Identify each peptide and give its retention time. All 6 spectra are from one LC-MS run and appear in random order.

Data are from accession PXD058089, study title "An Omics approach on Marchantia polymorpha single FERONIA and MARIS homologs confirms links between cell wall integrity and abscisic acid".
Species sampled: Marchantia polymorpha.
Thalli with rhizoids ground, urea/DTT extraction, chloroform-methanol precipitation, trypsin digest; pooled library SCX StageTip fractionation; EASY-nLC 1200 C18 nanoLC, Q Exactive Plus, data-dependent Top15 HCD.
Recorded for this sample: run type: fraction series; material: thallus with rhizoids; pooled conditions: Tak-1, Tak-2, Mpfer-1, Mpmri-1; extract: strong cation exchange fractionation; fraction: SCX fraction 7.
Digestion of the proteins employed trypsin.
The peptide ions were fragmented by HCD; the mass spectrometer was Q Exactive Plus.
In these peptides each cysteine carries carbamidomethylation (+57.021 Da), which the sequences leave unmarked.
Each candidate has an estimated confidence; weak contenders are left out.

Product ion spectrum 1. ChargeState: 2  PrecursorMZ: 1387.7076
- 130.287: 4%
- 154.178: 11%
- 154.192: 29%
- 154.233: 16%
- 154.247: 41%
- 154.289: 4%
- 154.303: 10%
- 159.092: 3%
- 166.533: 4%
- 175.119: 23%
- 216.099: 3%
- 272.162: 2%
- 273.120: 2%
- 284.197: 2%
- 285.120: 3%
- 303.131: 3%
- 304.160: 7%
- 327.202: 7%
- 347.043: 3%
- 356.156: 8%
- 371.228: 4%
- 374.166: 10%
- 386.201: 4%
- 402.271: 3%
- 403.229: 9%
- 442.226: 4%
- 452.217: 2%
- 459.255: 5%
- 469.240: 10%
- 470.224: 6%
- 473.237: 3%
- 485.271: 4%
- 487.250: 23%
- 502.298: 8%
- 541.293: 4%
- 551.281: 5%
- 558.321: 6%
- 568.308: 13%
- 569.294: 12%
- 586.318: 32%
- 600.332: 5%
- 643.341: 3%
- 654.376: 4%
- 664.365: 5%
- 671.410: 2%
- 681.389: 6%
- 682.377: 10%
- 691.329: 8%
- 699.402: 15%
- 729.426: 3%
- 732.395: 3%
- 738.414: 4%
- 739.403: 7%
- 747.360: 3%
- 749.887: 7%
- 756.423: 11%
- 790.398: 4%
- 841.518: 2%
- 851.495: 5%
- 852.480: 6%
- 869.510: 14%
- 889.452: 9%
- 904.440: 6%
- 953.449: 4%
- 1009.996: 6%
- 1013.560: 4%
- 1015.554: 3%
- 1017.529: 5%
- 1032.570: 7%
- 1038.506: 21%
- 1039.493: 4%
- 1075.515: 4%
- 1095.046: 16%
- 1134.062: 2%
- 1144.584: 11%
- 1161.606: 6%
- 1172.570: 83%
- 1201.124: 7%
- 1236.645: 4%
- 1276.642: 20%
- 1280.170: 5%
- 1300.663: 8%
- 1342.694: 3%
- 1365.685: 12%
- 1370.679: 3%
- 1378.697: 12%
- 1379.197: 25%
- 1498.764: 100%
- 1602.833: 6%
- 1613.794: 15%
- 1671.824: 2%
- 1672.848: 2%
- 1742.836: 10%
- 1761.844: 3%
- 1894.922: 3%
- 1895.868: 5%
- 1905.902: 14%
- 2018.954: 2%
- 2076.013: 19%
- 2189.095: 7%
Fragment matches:
mz,ion
175.119,y1
216.099,b2
272.162,int SAL
273.120,int NSA
284.197,int ALV
285.120,b3-H2O
303.131,b3
304.160,y2
327.202,int PTK
356.156,b4-H2O
371.228,int SALV
374.166,b4
386.201,y3-NH3
403.229,y3
442.226,int DPTK
459.255,a5
469.240,b5-H2O
470.224,b5-NH3
485.271,y4-NH3
487.250,b5
502.298,y4
558.321,a6
568.308,b6-H2O
569.294,b6-NH3
586.318,b6
671.410,a7
681.389,b7-H2O
682.377,b7-NH3
699.402,b7
729.426,y6
738.414,b8-H2O
739.403,b8-NH3
749.887,y13++
756.423,b8
841.518,a9
851.495,b9-H2O
852.480,b9-NH3
869.510,b9
889.452,y7
953.449,y16++
1009.996,y17++
1015.554,b10-NH3
1032.570,b10
1038.506,y18++
1075.515,y9
1095.046,y19++
1144.584,y20++
1161.606,b11
1172.570,y10
1201.124,y21++
1236.645,y22++
1276.642,b12
1280.170,y23++
1300.663,y11
1378.697,precursor-H2O++
1379.197,precursor-NH3++
1498.764,y13
1602.833,b15
1613.794,y14
1742.836,y15
1905.902,y16
2076.013,y18
2189.095,y19
Proposed sequence: TNSALVIGLYEDPTKPGECNIVVER, probability 0.99
RT (min): 82.3

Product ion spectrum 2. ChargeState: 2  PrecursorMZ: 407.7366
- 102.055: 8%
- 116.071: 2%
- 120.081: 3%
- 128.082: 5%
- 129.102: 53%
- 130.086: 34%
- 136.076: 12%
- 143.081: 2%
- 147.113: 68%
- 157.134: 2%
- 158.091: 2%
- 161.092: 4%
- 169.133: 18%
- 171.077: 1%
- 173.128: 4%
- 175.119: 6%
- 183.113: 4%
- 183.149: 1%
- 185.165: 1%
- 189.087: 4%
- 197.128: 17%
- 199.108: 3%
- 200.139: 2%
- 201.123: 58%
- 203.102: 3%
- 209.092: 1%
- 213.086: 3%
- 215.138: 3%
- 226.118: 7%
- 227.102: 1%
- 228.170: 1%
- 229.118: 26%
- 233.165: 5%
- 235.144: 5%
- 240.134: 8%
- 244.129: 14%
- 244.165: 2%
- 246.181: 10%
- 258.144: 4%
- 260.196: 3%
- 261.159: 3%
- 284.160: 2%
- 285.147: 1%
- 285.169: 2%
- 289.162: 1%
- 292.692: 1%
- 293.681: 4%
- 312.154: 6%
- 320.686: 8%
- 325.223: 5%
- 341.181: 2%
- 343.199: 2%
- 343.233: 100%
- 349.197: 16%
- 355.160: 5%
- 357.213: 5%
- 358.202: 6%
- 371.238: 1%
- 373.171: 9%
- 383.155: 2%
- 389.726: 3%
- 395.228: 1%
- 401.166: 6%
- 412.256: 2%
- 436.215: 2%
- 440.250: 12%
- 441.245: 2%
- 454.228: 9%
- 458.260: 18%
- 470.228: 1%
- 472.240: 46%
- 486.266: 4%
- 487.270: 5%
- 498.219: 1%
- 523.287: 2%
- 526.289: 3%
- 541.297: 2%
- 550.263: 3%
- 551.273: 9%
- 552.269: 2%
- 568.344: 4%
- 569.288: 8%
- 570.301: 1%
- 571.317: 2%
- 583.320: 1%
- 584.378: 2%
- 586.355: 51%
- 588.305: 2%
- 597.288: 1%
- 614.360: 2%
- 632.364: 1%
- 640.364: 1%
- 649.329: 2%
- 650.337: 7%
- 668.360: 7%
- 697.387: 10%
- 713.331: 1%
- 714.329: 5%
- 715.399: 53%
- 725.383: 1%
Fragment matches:
mz,ion
102.055,imm. E
129.102,y1-H2O
130.086,y1-NH3
147.113,y1
228.170,y2-H2O
240.134,b2-H2O
246.181,y2
258.144,b2
285.147,b5++
312.154,int VDP
325.223,y3-H2O
343.233,y3
357.213,b3
440.250,y4-H2O
454.228,b4-H2O
458.260,y4
472.240,b4
541.297,a5
552.269,b5-NH3
569.288,b5
640.364,a6
668.360,b6
Proposed sequence: KEVDPVK, probability 0.95
RT (min): 27.8

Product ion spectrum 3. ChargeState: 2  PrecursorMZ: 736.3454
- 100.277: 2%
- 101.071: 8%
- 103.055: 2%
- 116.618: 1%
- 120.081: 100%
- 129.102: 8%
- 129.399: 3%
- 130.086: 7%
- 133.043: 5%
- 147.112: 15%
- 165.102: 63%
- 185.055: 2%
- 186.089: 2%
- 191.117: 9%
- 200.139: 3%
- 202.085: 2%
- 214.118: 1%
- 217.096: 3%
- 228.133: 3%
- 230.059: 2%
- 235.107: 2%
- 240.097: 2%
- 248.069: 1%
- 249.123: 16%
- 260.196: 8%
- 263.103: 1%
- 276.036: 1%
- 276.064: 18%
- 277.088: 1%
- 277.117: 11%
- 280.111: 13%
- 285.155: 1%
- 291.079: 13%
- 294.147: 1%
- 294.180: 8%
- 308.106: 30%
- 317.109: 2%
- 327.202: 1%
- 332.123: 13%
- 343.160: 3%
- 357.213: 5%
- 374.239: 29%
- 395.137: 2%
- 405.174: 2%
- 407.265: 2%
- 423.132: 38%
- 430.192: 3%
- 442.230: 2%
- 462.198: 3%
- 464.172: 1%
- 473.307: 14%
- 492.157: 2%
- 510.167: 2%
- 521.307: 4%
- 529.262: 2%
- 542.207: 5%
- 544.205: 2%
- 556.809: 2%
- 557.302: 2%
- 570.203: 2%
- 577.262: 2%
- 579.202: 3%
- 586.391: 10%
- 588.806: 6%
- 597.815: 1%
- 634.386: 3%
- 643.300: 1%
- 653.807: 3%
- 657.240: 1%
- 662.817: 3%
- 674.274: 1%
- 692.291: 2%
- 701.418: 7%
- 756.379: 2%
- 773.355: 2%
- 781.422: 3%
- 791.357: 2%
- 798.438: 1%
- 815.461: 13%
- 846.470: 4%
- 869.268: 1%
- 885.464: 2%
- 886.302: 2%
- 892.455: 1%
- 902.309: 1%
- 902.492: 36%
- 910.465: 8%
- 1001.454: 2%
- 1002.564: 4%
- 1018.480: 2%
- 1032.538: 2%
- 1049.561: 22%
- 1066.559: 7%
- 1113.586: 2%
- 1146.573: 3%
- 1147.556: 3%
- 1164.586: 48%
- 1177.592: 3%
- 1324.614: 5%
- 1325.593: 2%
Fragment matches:
mz,ion
120.081,imm. F
129.102,y1-H2O
130.086,y1-NH3
133.043,imm. C(cam)
147.112,y1
200.139,int NL-CO
214.118,int VN
217.096,int FS-H2O
228.133,int NL
235.107,int FS
248.069,int CD-CO
260.196,y2
263.103,int DF
276.064,int CD
280.111,a2
308.106,b2
317.109,int SND
327.202,int LVN
343.160,int NDL
357.213,y3-NH3
374.239,y3
395.137,a3
423.132,b3
430.192,int SNDL
442.230,int NDLV
473.307,y4
510.167,int CDFS
542.207,a4
570.203,b4
586.391,y5
653.807,y11-H2O++
662.817,y11++
701.418,y6
798.438,y7-NH3
815.461,y7
869.268,b7-NH3
885.464,y8-NH3
886.302,b7
902.492,y8
1032.538,y9-NH3
1049.561,y9
1146.573,y10-H2O
1147.556,y10-NH3
1164.586,y10
1324.614,y11
Proposed sequence: FCDFSNDLVNLK, probability 0.99
RT (min): 81.4

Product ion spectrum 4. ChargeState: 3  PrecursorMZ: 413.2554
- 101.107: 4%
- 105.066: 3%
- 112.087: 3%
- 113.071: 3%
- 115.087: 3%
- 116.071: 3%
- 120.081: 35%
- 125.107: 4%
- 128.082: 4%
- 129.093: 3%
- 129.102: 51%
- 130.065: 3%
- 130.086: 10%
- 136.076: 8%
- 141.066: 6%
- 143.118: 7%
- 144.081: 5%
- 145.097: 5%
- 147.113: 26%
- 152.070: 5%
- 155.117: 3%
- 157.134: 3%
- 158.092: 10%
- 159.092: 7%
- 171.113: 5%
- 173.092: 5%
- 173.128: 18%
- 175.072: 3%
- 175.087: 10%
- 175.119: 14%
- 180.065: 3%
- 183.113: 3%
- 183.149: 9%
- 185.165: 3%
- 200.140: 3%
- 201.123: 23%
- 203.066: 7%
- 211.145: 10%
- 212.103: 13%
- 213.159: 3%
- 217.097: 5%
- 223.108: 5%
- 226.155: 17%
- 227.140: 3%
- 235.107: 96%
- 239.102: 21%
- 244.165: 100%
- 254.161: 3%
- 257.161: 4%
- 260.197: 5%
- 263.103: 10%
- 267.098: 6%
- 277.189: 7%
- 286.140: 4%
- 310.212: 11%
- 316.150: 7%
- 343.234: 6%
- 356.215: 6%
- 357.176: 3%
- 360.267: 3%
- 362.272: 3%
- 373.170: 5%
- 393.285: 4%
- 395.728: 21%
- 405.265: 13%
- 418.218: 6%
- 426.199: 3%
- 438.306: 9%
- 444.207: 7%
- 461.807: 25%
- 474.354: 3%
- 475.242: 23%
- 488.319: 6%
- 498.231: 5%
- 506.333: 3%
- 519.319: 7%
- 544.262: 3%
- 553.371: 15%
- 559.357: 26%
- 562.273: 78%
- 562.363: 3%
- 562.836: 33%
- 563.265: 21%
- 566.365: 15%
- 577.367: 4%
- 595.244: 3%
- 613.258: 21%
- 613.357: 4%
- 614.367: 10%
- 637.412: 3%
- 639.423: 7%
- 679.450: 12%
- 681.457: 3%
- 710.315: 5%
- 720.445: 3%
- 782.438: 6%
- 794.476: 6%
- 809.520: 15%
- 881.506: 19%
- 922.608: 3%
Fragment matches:
mz,ion
101.107,imm. K
129.102,y1-H2O
130.086,y1-NH3
147.113,y1
173.128,a2
183.113,b2-H2O
201.123,b2
226.155,y2-H2O
227.140,y2-NH3
244.165,y2
257.161,int GAK
277.189,y5++
286.140,int DLG
310.212,int PIV
316.150,b3
343.234,y3
357.176,int DLGA
373.170,int SDLG
405.265,y8++
438.306,y4-H2O
461.807,y9++
519.319,y10++
553.371,y5
562.836,y11++
782.438,b8
809.520,y8
922.608,y9
Proposed sequence: LSDLGAKPIVPK, probability 0.99
RT (min): 48.5

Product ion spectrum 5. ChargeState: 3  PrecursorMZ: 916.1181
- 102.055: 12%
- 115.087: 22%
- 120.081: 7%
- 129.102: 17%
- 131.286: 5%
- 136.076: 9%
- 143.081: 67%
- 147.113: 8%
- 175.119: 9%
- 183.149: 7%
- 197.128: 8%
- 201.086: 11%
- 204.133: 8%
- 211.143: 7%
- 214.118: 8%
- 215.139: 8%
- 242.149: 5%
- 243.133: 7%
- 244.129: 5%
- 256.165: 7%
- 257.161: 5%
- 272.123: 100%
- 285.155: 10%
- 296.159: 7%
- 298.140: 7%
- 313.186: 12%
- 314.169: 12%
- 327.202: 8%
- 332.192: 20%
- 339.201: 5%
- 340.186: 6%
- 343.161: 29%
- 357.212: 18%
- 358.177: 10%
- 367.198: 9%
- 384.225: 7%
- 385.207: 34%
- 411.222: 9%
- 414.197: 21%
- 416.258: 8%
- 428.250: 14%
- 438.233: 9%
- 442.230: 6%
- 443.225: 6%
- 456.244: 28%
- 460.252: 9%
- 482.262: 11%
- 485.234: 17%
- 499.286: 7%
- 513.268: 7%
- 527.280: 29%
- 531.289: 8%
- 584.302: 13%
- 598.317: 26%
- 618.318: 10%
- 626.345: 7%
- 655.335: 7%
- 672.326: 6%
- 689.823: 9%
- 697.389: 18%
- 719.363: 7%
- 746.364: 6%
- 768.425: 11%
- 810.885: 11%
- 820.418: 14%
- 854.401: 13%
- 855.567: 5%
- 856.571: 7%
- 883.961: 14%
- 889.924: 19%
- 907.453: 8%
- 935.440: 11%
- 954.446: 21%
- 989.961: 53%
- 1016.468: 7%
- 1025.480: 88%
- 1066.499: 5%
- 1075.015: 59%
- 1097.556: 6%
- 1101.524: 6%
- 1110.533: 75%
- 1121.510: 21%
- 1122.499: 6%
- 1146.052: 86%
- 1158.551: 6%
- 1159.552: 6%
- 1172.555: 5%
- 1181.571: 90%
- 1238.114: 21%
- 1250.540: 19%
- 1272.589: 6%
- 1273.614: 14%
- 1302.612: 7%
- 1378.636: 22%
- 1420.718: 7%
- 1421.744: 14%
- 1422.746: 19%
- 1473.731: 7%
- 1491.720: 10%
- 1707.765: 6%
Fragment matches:
mz,ion
102.055,imm. E
115.087,a2
129.102,y1-H2O
143.081,b2
147.113,y1
201.086,int AE
214.118,int AAA
215.139,int EI-CO
242.149,int AAV
243.133,int EI
244.129,a3
256.165,int IAA
257.161,y2-H2O
272.123,b3
296.159,int AEI-H2O
313.186,int AAAV
314.169,int AEI
327.202,int IAAA
332.192,y3
343.161,int AAEA
357.212,a4
367.198,b4-H2O
385.207,b4
428.250,a5
438.233,b5-H2O
443.225,y4-NH3
456.244,b5
460.252,y4
499.286,a6
527.280,b6
531.289,y5
598.317,b7
618.318,y6
689.823,y13++
697.389,b8
719.363,y7
746.364,y14++
768.425,b9
810.885,y15++
820.418,y8
854.401,y16++
889.924,y17++
935.440,y9
954.446,y18++
989.961,y19++
1016.468,y20-H2O++
1025.480,y20++
1066.499,y21-NH3++
1075.015,y21++
1101.524,y22-H2O++
1110.533,y22++
1121.510,y11
1146.052,y23++
1172.555,y24-H2O++
1181.571,y24++
1238.114,y25++
1250.540,y12
1378.636,y13
1473.731,y14-H2O
1491.720,y14
Proposed sequence: AAEIAAAVAAEASEIKEGEDTTSAQGQK, probability 0.99
RT (min): 80.1

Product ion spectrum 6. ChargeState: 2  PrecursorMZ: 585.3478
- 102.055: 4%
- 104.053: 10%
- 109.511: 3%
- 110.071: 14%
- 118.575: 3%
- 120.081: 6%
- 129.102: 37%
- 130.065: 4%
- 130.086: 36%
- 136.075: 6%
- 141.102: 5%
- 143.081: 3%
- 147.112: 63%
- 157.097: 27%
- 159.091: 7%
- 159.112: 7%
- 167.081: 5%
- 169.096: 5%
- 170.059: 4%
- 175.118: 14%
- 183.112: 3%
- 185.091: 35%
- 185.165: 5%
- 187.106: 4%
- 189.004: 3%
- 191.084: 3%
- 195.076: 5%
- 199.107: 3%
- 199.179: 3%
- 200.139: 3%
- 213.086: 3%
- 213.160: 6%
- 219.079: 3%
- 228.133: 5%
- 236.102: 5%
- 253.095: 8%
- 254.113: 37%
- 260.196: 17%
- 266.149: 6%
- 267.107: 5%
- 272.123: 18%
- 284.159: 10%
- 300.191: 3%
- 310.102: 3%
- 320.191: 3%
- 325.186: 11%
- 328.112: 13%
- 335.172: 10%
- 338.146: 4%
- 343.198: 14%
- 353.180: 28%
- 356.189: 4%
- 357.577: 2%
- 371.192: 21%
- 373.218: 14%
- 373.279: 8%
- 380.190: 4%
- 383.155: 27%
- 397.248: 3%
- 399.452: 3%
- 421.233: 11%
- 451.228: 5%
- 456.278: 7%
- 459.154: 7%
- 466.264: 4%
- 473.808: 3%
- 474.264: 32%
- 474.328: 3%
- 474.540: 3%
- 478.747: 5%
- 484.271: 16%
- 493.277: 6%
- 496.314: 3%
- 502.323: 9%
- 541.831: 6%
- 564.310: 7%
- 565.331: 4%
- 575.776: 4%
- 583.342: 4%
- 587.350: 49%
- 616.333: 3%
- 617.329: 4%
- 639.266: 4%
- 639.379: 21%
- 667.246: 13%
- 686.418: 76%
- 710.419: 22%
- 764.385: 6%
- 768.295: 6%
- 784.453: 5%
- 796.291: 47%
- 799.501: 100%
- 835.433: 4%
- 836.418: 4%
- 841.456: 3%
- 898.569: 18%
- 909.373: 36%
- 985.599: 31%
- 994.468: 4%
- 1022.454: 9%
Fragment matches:
mz,ion
157.097,a2
159.112,int SV-CO
167.081,b2-H2O
169.096,int SV-H2O
175.118,y1
185.091,b2
185.165,int VI-CO
187.106,int SV
199.107,int TP
213.160,int VI
254.113,b3-H2O
266.149,int PSV-H2O
272.123,b3
284.159,int PSV
300.191,int SVI
343.198,a4
353.180,b4-H2O
356.189,y3-NH3
371.192,b4
373.218,y3
456.278,a5
466.264,b5-H2O
474.264,y4
484.271,b5
496.314,int PSVIV
541.831,y10++
565.331,b6-H2O
583.342,b6
587.350,y5
686.418,y6
799.501,y7
898.569,y8
985.599,y9
Proposed sequence: SPSVIVLTPTR, probability 0.99
RT (min): 65.1